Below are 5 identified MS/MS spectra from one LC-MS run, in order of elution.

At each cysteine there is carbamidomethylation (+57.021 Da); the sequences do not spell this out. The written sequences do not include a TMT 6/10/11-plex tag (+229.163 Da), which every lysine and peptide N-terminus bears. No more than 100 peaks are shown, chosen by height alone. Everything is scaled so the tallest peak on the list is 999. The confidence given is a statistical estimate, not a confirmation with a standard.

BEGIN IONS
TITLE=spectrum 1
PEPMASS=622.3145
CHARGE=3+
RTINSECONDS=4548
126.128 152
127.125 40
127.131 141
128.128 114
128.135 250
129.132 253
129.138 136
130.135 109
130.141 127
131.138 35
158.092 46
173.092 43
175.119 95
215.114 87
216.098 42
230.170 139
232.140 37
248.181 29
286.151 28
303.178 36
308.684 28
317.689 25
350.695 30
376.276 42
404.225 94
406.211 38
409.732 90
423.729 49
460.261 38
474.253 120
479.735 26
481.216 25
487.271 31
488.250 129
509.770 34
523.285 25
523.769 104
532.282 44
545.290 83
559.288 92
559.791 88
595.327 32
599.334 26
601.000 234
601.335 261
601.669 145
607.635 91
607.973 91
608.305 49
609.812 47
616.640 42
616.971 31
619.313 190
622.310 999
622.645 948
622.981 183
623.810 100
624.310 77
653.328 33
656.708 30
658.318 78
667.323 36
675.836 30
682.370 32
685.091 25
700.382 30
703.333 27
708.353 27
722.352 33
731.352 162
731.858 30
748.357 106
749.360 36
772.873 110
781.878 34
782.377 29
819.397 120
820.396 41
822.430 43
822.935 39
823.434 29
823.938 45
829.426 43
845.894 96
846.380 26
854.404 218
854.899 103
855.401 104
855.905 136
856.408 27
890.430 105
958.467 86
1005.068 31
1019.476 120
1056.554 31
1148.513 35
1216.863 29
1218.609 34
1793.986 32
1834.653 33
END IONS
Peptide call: TERTEEAAESQTAGR (99%)
Fragment ions: reporter 126.128, reporter 127.125, reporter 127.131, reporter 128.128, reporter 128.135, reporter 129.132, reporter 129.138, reporter 130.135, reporter 130.141, reporter 131.138, y1-NH3 158.092, internal TA 173.092, y1 175.119, y2-NH3 215.114, internal SQ 216.098, cleaved tag 230.170, y2 232.140, y3-NH3 286.151, y3 303.178, b3 2+ 308.684, b4-NH3 2+ 350.695, y4 404.225, b5 2+ 423.729, b2 460.261, b6-NH3 2+ 479.735, b6 2+ 488.250, b7 2+ 523.769, y5 532.282, b8 2+ 559.288, b8 2+ iso1 559.791, b3-NH3 599.334, p-NH3 3+ 616.640, p-NH3 3+ iso1 616.971, y6 619.313, p 3+ 622.310, p 3+ iso1 622.645, p 3+ iso2 622.981, b10-H2O 2+ 658.318, b10 2+ 667.323, b4-NH3 700.382, y13 2+ 703.333, b11-H2O 2+ 722.352, b11 2+ 731.352, b11 2+ iso1 731.858, y7 748.357, y7 iso1 749.360, b12-H2O 2+ 772.873, b12 2+ 781.878, b12 2+ iso1 782.377, y8 819.397, y8 iso1 820.396, b5-NH3 829.426, y9 890.430, b6-NH3 958.467, y10 1019.476, y11 1148.513

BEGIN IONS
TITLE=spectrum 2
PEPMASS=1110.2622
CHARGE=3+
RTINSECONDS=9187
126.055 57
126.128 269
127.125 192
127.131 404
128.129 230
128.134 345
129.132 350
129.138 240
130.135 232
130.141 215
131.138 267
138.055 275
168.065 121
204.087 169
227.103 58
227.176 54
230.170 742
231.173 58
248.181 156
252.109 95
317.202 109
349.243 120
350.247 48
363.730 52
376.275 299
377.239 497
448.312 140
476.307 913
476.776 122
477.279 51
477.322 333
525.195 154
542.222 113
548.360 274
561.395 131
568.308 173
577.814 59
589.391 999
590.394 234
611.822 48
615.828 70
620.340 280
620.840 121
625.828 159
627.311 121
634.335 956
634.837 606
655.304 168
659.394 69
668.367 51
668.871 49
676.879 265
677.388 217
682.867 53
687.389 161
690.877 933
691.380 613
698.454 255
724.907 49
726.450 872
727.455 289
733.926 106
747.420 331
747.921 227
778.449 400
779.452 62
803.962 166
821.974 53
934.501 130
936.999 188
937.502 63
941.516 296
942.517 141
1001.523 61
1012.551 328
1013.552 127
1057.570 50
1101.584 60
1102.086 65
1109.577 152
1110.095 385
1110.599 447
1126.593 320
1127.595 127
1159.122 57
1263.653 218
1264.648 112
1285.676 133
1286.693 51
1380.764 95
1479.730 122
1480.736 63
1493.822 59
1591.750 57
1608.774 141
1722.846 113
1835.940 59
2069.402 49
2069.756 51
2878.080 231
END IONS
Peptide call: FVIHPESNNLIIIETDHNAYTEATK selected as M+1 (99%)
Fragment ions: reporter 126.128, reporter 127.125, reporter 127.131, reporter 128.129, reporter 128.134, reporter 129.132, reporter 129.138, reporter 130.135, reporter 130.141, reporter 131.138, internal PE 227.103, internal LI 227.176, cleaved tag 230.170, cleaved tag iso1 231.173, internal HN 252.109, a1 349.243, a1 iso1 350.247, b4 2+ 363.730, y1 376.275, b1 377.239, a2 448.312, b2 476.307, b6 2+ 476.776, b6 2+ iso1 477.279, y2 477.322, internal PESNN 542.222, y3 548.360, a3 561.395, b8-H2O 2+ 568.308, b3 589.391, b3 iso1 590.394, b9-NH3 2+ 625.828, b9 2+ 634.335, b9 2+ iso1 634.837, internal PESNNL 655.304, y4-H2O 659.394, b10 2+ 690.877, b10 2+ iso1 691.380, a4 698.454, b4 726.450, b4 iso1 727.455, b11 2+ 747.420, b11 2+ iso1 747.921, y5 778.449, y5 iso1 779.452, b12 2+ 803.962, y6 941.516, y6 iso1 942.517, y7 1012.551, y7 iso1 1013.552, b17 2+ 1101.584, b17 2+ iso1 1102.086, y8 1126.593, y8 iso1 1127.595, y9 1263.653, y9 iso1 1264.648, y11 1479.730, y11 iso1 1480.736, b11 1493.822, y12-NH3 1591.750, y12 1608.774

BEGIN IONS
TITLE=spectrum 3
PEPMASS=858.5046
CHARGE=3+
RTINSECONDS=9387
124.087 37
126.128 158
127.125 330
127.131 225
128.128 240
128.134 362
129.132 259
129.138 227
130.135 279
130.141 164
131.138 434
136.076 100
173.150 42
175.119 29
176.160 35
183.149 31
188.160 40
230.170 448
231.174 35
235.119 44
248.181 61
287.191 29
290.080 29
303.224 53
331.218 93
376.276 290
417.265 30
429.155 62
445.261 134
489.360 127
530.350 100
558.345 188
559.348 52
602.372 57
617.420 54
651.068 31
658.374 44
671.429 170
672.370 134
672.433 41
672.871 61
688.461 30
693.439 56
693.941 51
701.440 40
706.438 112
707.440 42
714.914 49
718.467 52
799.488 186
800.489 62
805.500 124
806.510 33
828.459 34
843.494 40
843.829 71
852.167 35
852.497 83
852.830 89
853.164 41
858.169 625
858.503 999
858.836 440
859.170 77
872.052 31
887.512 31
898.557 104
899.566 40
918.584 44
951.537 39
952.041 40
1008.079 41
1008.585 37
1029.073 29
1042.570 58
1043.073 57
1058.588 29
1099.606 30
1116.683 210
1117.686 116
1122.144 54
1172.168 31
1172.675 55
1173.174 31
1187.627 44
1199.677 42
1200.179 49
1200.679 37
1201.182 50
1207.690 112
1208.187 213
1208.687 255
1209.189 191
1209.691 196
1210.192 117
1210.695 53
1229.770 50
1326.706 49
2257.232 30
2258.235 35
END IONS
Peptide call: TNLLQVCERIPTISTQLK selected as M+1 (99%)
Fragment ions: reporter 126.128, reporter 127.125, reporter 127.131, reporter 128.128, reporter 128.134, reporter 129.132, reporter 129.138, reporter 130.135, reporter 130.141, reporter 131.138, cleaved tag 230.170, cleaved tag iso1 231.174, internal CE 290.080, a1 303.224, b1 331.218, y1 376.276, a2 417.265, b2 445.261, y2 489.360, a3 530.350, b3 558.345, b3 iso1 559.348, y3 617.420, b4 671.429, b9 2+ 672.370, b4 iso1 672.433, b9 2+ iso1 672.871, y10 2+ 693.439, y10 2+ iso1 693.941, y4-NH3 701.440, y4 718.467, b5 799.488, b5 iso1 800.489, y5 805.500, y5 iso1 806.510, p-H2O 3+ 852.167, p-NH3 3+ 852.497, p-NH3 3+ iso1 852.830, p-NH3 3+ iso2 853.164, p 3+ 858.169, p 3+ iso1 858.503, p 3+ iso2 858.836, p 3+ iso3 859.170, y13 2+ 887.512, b6 898.557, b6 iso1 899.566, y6 918.584, y14 2+ 951.537, y14 2+ iso1 952.041, y15 2+ 1008.079, y15 2+ iso1 1008.585, b16 2+ 1042.570, b16 2+ iso1 1043.073, b7 1058.588, y8 1116.683, y8 iso1 1117.686, b8 1187.627, y9 1229.770, b9-NH3 1326.706

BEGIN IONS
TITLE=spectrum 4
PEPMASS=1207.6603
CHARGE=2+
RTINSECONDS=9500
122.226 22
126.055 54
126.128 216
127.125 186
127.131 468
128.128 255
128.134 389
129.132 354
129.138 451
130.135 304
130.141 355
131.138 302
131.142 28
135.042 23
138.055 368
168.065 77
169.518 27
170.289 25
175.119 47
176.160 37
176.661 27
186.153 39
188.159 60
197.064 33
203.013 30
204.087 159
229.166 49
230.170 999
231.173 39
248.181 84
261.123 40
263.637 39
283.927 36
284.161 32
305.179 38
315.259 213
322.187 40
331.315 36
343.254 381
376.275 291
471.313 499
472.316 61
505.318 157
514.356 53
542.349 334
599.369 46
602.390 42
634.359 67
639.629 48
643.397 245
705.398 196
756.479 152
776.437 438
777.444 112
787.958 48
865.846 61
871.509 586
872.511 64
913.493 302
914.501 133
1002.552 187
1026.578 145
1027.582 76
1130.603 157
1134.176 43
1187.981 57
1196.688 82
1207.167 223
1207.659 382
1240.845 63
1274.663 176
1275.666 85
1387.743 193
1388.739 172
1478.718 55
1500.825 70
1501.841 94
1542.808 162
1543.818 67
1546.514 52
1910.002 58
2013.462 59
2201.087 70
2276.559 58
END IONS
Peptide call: LQATLDMQSGIIHAAEEK selected as M+1 (99%)
Fragment ions: reporter 126.128, reporter 127.125, reporter 127.131, reporter 128.128, reporter 128.134, reporter 129.132, reporter 129.138, reporter 130.135, reporter 130.141, reporter 131.138, reporter 131.142, cleaved tag 230.170, cleaved tag iso1 231.173, a1 315.259, internal IHA 322.187, b1 343.254, y1 376.275, b2 471.313, b2 iso1 472.316, y2 505.318, a3 514.356, b3 542.349, y3 634.359, b4 643.397, y4 705.398, b5 756.479, y5 776.437, y5 iso1 777.444, b6 871.509, b6 iso1 872.511, y6 913.493, y6 iso1 914.501, b7 1002.552, y7 1026.578, y7 iso1 1027.582, b8 1130.603, y9 1196.688, p 2+ 1207.167, p 2+ iso1 1207.659, b10 1274.663, b10 iso1 1275.666, b11 1387.743, b11 iso1 1388.739, b12 1500.825, b12 iso1 1501.841, y12 1542.808, y12 iso1 1543.818

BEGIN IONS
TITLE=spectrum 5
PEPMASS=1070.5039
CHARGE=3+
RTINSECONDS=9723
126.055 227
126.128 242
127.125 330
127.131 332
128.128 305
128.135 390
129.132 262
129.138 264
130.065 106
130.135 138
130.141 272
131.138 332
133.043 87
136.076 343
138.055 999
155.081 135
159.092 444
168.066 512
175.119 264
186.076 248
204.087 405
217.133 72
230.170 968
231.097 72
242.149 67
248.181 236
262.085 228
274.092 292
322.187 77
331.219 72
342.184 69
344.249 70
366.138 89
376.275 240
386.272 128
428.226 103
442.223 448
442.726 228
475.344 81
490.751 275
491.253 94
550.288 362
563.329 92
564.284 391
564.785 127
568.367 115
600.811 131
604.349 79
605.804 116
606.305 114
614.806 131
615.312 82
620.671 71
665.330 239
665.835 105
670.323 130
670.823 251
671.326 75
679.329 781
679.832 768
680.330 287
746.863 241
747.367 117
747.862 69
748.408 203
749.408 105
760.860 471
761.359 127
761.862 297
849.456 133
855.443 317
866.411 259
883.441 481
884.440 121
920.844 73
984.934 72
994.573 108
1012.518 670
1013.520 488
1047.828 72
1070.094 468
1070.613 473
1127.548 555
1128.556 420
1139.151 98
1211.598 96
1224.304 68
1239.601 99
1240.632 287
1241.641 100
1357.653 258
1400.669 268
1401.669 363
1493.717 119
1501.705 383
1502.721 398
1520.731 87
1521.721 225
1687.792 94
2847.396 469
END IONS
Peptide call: RHCAEPFTEYWTCIDYTGQQLFR selected as M+2 (99%)
Fragment ions: reporter 126.128, reporter 127.125, reporter 127.131, reporter 128.128, reporter 128.135, reporter 129.132, reporter 129.138, reporter 130.135, reporter 130.141, reporter 131.138, immonium C(cam) 133.043, immonium Y 136.076, immonium W 159.092, y1 175.119, cleaved tag 230.170, internal TE 231.097, internal QL 242.149, internal TC 262.085, y2 322.187, b3 2+ 342.184, b1 386.272, b5 2+ 442.223, b5 2+ iso1 442.726, b6 2+ 490.751, b6 2+ iso1 491.253, y4 563.329, b7 2+ 564.284, b7 2+ iso1 564.785, b8-H2O 2+ 605.804, b8-H2O 2+ iso1 606.305, b8 2+ 614.806, b8 2+ iso1 615.312, b9-H2O 2+ 670.323, b9-NH3 2+ 670.823, b9-NH3 2+ iso1 671.326, b9 2+ 679.329, b9 2+ iso1 679.832, b9 2+ iso2 680.330, y6 748.408, y6 iso1 749.408, b10 2+ 760.860, b10 2+ iso1 761.359, b10 2+ iso2 761.862, y7 849.456, a5 855.443, b5-NH3 866.411, b5 883.441, b5 iso1 884.440, y8 1012.518, y8 iso1 1013.520, y10 1240.632, y10 iso1 1241.641, b9 1357.653, y11 1400.669, y11 iso1 1401.669, y12 1501.705, y12 iso1 1502.721, y13 1687.792

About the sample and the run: Sample species: Homo sapiens. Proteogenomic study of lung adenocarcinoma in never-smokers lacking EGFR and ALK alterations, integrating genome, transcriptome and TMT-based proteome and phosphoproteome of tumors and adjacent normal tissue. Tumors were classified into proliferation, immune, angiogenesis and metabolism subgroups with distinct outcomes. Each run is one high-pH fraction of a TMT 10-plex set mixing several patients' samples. Experimental condition: material: lung tissue; clinical group: never-smoker lung adenocarcinoma without EGFR or ALK alteration; extract: tryptic peptides, high-pH reversed-phase fraction, global proteome; fraction: 20. Peptides were produced with trypsin as the protease. Spectra from Q Exactive, fragmentation method HCD.